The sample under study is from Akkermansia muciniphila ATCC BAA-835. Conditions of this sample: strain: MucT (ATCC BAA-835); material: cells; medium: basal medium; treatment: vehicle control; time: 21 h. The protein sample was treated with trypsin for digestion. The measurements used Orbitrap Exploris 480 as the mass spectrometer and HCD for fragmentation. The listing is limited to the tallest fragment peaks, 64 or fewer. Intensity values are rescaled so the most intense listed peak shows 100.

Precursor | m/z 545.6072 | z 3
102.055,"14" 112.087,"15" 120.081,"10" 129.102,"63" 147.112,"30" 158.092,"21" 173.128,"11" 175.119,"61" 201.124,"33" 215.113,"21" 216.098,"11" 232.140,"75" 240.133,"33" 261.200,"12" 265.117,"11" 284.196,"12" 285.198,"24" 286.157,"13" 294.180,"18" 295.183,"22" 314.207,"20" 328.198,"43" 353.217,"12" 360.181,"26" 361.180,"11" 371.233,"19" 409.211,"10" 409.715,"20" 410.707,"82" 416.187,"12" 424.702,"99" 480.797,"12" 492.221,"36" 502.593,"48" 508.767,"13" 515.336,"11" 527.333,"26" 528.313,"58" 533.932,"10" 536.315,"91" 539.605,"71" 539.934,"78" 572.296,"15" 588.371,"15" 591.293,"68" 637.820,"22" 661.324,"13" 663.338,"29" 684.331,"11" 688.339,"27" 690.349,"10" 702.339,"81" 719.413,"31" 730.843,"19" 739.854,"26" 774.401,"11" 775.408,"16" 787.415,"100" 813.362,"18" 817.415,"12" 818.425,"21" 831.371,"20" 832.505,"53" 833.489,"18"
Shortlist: {"EYNRREPVVMEGR": "very high, 99%"}
Molecular formula: C68H111N23O22S | Theoretical neutral mass: 1633.7995 Da | Share of listed intensity explained: 49% | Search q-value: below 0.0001 | Source protein: Cytidylate kinase (cmk, B2UPF4) | Position in protein: 116-128 | Organism: Akkermansia muciniphila | Observed mass: 1633.800 Da | Order taken from the database: Y2-R5
Matched peaks: y1+ (175.119), y2+ (232.140), y3+ (361.180), y4+ (492.221), y5+ (591.293), y6+ (690.349), y7+ (787.415), y12+++ (502.593), b5++ (360.181), b6++ (424.702), b9++ (572.296), b10++ (637.820), b11++ (702.339), b12++ (730.843), y1-NH3+ (158.092), y2-NH3+ (215.113), y11-NH3++ (663.338), b6-NH3+ (831.371), b6-NH3++ (416.187), a1+ (102.055), a2+ (265.117), precursor-H2O+++ (539.605), precursor-NH3+++ (539.934), imm. R-NH3 (112.087)